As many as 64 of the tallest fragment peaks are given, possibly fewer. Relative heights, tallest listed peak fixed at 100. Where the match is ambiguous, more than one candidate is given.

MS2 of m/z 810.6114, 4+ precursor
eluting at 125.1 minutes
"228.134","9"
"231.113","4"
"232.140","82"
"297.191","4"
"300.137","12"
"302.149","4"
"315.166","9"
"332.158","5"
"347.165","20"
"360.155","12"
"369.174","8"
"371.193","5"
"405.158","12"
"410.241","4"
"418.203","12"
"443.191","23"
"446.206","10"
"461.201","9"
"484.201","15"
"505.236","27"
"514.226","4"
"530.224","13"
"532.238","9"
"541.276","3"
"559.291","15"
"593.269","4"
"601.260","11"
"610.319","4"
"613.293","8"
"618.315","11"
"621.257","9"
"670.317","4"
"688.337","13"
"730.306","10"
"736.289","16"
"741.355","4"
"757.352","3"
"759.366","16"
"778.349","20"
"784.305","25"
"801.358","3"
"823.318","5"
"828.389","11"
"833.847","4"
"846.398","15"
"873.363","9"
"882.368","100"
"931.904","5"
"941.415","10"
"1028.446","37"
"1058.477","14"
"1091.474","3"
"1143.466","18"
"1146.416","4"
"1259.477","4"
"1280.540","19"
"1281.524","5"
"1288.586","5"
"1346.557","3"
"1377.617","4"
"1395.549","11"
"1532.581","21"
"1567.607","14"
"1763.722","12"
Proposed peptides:
* MSVQLEASPDFTAVPVGDDHDSYC(cam)LSAN(deam)GR - 0.99
Calculated mass: 3238.4183 Da | Precursor error: -0.6 ppm | Explained intensity: 79% | Backbone bonds with an ion: 21 of 29 | Observed mass: 3238.416 Da | Order not shown by the fragments: M1-Q4, P9-D10, F11-A13, G17-D18, G29-R30
Fragment matches:
mz,ion
228.13,internal VQ
232.14,y2
300.14,b3-H2O
315.17,internal SVQ
347.17,y3
360.16,internal PDF
369.17,internal PVGD
371.19,internal QLE
418.20,y4
446.21,b4
461.20,internal PDFT
484.20,internal PVGDD
505.24,y5
532.24,internal PDFTA
541.28,b5-H2O
559.29,b5
618.32,y6
621.26,internal PVGDDH
670.32,b6-H2O
688.34,b6
741.36,b7-H2O
759.37,b7
778.35,y7
784.31,y14++
828.39,b8-H2O
833.85,y15++
846.40,b8
873.36,y16-H2O++
882.37,y16++
931.90,y17++
941.42,y8
1028.45,y9
1058.48,b10
1091.47,y20++
1143.47,y10
1280.54,y11
1288.59,b12-H2O
1377.62,b13
1395.55,y12
1567.61,y14
1763.72,y16

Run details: Proteins were proteolysed with trypsin. Instrument = Q Exactive Plus.